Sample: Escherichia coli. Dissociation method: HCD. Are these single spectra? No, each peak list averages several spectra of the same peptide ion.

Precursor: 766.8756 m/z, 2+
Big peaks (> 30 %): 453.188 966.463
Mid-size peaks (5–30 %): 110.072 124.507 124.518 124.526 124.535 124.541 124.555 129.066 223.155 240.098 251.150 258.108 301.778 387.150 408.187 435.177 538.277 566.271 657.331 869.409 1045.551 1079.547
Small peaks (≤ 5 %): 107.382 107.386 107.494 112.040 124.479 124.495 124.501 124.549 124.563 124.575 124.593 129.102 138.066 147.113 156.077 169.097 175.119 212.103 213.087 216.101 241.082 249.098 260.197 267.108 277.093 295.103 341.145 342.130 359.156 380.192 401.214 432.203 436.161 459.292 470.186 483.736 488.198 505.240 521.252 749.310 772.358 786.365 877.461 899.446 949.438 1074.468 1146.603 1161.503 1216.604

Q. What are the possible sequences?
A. [Acetyl]-SQETPASTTEAQIK
Estimated confidence: high

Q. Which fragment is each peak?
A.
147.113,y1
260.197,y2
459.292,y4
877.461,y8
1045.551,y10
1146.603,y11
258.108,b2
387.150,b3
488.198,b4
129.102,y1-H2O
240.098,b2-H2O
241.082,b2-NH3
470.186,b4-H2O
359.156,a3